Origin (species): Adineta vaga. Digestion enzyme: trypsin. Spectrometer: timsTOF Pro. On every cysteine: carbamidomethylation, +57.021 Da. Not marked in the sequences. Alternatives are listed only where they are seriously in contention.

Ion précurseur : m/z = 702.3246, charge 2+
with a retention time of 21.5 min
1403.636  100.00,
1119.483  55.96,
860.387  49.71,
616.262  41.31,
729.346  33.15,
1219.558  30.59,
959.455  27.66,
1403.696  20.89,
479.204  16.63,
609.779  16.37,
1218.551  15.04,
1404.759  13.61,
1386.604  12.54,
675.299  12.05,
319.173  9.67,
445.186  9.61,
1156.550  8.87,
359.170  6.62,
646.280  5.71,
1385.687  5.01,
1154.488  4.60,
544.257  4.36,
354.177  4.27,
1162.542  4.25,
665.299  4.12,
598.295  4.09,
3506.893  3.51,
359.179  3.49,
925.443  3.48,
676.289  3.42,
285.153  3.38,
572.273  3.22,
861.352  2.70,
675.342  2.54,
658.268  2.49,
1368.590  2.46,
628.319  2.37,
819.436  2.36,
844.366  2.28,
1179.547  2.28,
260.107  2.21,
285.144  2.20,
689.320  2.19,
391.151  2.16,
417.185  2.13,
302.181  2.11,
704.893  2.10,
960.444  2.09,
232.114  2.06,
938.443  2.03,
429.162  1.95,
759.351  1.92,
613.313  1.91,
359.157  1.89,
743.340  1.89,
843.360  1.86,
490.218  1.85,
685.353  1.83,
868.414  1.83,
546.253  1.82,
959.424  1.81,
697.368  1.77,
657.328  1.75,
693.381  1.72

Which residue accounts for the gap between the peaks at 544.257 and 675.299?
The separation is 131.042, consistent with methionine (M) at residue mass 131.040.

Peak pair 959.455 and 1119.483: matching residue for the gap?
Measured gap 160.028 versus residue mass 160.031: a match to cysteine (C) with carbamidomethylation.

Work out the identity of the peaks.
y(3) +GSR at 319.173 | y(4) +C at 479.204 | y(5) +H at 616.262 | y(6) +I at 729.346 | y(7) +M at 860.387 | y(8) +V at 959.455 | y(9) +C at 1119.483 | y(10) +V at 1218.551 | y(10)^2 at 609.779 | b(3) +GQV at 285.153 | b(4) +C at 445.186 | b(5) +V at 544.257 | b(6) +M at 675.299 | b(8) +IH at 925.443 | y(7)-NH3 at 843.360 | y(11)-NH3^2 at 665.299 | b(6)-NH3 at 658.268 | prec at 1403.636 | internal-VC at 260.107 | internal-VCVM at 490.218

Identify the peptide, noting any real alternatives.
GQVCVMIHCGSR
How sure: 99%

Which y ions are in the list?
y3, y4, y5, y6, y7, y8, y9 and y10.